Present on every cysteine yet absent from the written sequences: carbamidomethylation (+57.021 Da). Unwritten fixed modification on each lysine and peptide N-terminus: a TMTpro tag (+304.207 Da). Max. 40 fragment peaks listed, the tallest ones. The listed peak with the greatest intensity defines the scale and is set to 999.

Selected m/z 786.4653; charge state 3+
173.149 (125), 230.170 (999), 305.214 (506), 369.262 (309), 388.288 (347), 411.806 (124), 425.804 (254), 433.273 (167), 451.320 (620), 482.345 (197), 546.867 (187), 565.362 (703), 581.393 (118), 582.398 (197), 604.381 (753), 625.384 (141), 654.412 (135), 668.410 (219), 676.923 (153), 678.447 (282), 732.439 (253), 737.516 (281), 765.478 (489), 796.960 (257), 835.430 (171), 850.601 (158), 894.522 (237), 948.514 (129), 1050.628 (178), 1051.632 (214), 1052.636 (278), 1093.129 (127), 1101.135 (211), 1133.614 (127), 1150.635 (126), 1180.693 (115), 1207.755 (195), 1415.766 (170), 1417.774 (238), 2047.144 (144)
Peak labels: {"cleaved tag": 305.214, "b1²⁺": 369.262, "b2²⁺": 425.804, "y1": 451.320, "b3²⁺": 482.345, "b4²⁺": 546.867, "y2": 565.362, "b5²⁺": 604.381, "b6²⁺": 668.410, "y3": 678.447, "b7²⁺": 732.439, "b1": 737.516, "y4": 765.478, "b8²⁺": 796.960, "b2": 850.601, "y5": 894.522, "y7-NH3": 1133.614, "y7": 1150.635, "b5": 1207.755}
Candidates, best first:
* KIIEDQQESLNK (0.99)
Chemical formula: C85[13C]21H180N20[15N]6O32
Mass error: -1.8 ppm
Explained intensity: 58%
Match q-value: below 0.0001
From protein: Lupus La protein (SSB, P05455)
Stretches of unproven order: none

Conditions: Sampled organism(s): Homo sapiens. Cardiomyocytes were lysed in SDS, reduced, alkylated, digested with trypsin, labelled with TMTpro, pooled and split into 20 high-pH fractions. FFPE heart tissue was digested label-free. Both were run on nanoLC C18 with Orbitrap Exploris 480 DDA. Protease for the digest: trypsin. MS2 spectra: HCD, acquired on Orbitrap Exploris 480.